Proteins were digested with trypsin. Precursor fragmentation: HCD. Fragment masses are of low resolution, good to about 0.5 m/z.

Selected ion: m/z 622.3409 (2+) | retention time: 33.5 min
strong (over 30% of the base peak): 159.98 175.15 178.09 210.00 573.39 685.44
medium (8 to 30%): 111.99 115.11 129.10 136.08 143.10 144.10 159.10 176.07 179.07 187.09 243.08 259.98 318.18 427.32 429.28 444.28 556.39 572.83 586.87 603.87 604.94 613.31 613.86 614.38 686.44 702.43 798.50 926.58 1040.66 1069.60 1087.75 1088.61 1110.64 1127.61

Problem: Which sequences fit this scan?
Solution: VSNQLEELRR 99%

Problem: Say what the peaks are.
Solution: 159.10 a2, 175.15 y1, 187.09 b2, 427.32 y3-NH3, 429.28 b4, 444.28 y3, 556.39 y4-NH3, 572.83 y9++, 573.39 y4, 613.31 precursor-H2O++, 685.44 y5-NH3, 686.44 y5-NH3 isotope, 702.43 y5, 798.50 y6-NH3, 926.58 y7-NH3, 1040.66 y8-NH3, 1069.60 b9, 1127.61 y9-NH3

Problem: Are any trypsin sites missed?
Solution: 1, C-terminal to R9.

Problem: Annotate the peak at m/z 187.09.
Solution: m/z 187.09 is labelled b2, which refers to the first 2 residues (VS), charge 1+.

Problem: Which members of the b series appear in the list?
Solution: b2, b4 and b9.

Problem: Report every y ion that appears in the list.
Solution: y1, y3, y4, y5 and y9.